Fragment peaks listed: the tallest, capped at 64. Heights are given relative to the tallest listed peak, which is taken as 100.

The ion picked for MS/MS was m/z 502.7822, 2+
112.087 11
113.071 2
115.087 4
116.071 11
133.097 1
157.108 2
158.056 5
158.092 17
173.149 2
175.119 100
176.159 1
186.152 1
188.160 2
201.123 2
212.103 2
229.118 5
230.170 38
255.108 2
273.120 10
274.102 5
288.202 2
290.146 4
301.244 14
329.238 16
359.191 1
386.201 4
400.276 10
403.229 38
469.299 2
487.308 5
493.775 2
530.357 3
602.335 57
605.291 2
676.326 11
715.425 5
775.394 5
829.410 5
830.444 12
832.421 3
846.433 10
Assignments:
y1	175.119
y2	290.146
y3	403.229
y5	605.291
y6	676.326
b1	329.238
b2	400.276
b3	487.308
b4	602.335
b5	715.425
b6	830.444
y1-18	157.108
y1-17	158.092
y2-17	273.120
y3-17	386.201
b3-18	469.299
a1	301.244
parent-18^2	493.775
internal DL-28	201.123
internal DL	229.118
internal ASD	274.102
R-17 immonium	112.087
whole tag	230.170
Putative IDs:
1. [TMT6plex]-VASDLDR	0.99
Modifications: a TMT 6/10/11-plex tag on the N-terminus
Chemical formula: C39[13C]4H74N11[15N]O15
Share of listed intensity explained: 85%
Bonds covered: 6 of 6
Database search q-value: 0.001
From protein: Periplakin (PPL, O60437)
Protein positions: 514-520

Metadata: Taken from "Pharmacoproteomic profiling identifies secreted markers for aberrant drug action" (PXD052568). Material from Homo sapiens was analysed. Experimental condition: strain: HepaRG. Proteolysis: trypsin.